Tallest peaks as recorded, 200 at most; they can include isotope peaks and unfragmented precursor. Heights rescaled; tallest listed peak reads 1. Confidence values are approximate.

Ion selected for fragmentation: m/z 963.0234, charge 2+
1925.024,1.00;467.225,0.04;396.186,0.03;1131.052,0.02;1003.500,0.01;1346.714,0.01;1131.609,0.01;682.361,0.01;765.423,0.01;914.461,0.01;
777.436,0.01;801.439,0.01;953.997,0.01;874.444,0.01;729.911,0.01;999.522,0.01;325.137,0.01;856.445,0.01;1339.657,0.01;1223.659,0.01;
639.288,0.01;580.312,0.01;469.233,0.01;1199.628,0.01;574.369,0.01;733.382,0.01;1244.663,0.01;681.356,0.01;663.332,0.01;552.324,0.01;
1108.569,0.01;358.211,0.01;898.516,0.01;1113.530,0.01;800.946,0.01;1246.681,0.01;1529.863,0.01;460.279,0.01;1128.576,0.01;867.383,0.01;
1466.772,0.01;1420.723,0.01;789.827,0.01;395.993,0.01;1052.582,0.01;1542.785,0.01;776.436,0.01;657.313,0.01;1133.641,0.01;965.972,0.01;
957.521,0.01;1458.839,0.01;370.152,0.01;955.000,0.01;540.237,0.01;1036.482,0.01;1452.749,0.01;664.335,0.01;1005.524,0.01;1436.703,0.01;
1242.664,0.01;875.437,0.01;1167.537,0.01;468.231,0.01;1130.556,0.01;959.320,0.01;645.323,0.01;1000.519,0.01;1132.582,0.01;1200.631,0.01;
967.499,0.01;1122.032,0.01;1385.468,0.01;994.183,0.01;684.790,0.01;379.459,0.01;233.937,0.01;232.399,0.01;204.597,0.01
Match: AN(-17.03)GVAAITIKEGDELLEAK
ID confidence: long shot
Annotated peaks: 396.186 (b5), 460.279 (y4), 467.225 (b6), 468.231 (b6 M+1), 580.312 (b7), 681.356 (b8), 729.911 (y13++), 733.382 (b15++), 765.423 (y14++), 776.436 (b9-H2O), 800.946 (y15++), 856.445 (y8-H2O), 874.444 (y8), 953.997 (prec-H2O++), 1003.500 (y9), 1131.609 (y10), 1244.663 (y11), 1529.863 (y14), 1925.024 (prec)

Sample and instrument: The biological material was derived from Flavobacterium johnsoniae. The enzyme used for digestion was trypsin. Acquisition instrument: timsTOF Pro.